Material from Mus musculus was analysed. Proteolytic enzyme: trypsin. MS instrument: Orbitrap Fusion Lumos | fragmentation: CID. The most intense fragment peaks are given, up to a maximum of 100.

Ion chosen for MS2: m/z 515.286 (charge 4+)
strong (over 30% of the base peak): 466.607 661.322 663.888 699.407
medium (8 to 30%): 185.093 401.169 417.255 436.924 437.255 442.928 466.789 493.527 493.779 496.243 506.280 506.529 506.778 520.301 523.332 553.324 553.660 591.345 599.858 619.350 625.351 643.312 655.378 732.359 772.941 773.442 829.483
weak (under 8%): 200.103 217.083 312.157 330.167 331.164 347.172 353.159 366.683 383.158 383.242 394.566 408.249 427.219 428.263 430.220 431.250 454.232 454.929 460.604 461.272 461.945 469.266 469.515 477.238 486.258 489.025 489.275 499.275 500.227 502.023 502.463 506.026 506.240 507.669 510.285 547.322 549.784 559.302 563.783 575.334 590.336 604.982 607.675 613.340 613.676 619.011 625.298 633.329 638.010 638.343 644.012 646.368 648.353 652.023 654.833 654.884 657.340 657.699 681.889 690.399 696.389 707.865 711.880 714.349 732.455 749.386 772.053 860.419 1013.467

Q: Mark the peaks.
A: [(383.242, "y3 +HVK"), (520.301, "y4 +H"), (732.455, "y6 +IV"), (417.255, "y7(2+) +T"), (466.789, "y8(2+) +V"), (523.332, "y9(2+) +I"), (599.858, "y10(2+) +H[Oxidation]"), (663.888, "y11(2+) +Q"), (442.928, "y11(3+)"), (699.407, "y12(2+) +A"), (466.607, "y12(3+)"), (772.941, "y13(2+) +F"), (829.483, "y14(2+) +L"), (553.324, "y14(3+)"), (625.351, "y16(3+) +SE"), (469.266, "y16(4+)"), (657.699, "y17(3+) +P"), (493.527, "y17(4+)"), (185.093, "b2 +SP"), (401.169, "b4 +SE"), (661.322, "b6 +LF"), (732.359, "b7 +A"), (860.419, "b8 +Q"), (1013.467, "b9 +H[Oxidation]"), (563.783, "b10(2+) +I"), (559.302, "b15(3+)"), (604.982, "b16(3+) +H"), (638.010, "b17(3+) +V"), (408.249, "y7-H2O(2+)"), (591.345, "y10-NH3(2+)"), (654.884, "y11-H2O(2+)"), (655.378, "y11-NH3(2+)"), (690.399, "y12-H2O(2+)"), (383.158, "b4-H2O"), (496.243, "b5-H2O"), (643.312, "b6-H2O"), (714.349, "b7-H2O"), (654.833, "b12-H2O(2+)"), (633.329, "a6"), (200.103, "internal-AQ"), (217.083, "internal-SE"), (312.157, "internal-SEL-H2O"), (330.167, "internal-SEL"), (347.172, "internal-FAQ"), (353.159, "internal-AQH[Oxidation]"), (427.219, "internal-PSEL"), (477.238, "internal-SELF"), (500.227, "internal-FAQH[Oxidation]"), (469.515, "y16(4+)+i"), (493.779, "y17(4+)+i"), (553.660, "y14(3+)+i"), (638.343, "b17(3+)+i"), (773.442, "y13(2+)+i")]

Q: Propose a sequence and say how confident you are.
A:
* SPSELFAQH[Oxidation]IVTIVHHVK - fairly high